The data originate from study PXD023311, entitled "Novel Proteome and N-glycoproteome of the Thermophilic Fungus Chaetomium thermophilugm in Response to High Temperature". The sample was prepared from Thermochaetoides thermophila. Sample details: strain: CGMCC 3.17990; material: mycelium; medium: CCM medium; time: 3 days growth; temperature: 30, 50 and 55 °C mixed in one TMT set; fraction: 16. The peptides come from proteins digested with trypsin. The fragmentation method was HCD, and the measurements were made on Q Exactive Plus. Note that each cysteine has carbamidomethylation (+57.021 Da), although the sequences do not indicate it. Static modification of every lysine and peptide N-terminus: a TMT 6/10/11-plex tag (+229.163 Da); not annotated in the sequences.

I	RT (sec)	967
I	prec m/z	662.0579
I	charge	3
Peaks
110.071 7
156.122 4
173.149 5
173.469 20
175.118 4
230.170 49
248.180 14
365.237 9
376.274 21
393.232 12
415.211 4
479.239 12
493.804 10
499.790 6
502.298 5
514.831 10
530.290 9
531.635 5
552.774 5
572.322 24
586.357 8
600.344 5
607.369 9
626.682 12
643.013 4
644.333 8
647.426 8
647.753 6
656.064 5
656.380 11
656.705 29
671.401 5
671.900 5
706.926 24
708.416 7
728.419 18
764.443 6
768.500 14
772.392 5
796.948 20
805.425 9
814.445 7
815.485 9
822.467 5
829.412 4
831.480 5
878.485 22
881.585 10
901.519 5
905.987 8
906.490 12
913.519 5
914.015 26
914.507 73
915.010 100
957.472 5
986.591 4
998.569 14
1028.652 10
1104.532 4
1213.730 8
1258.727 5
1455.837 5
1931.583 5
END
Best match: NLN(+0.98)GKPPGIEEK
ID confidence: low, 40%
Other candidates: none
Peak annotations: cleaved tag 230.170 | y9²⁺ 706.926 | b3 572.322 | y1 376.274 | y7 998.569 | precursor-NH3³⁺ 656.380 | b5²⁺ 493.804 | y10²⁺ 764.443 | y7²⁺ 499.790 | y6 901.519 | b5 986.591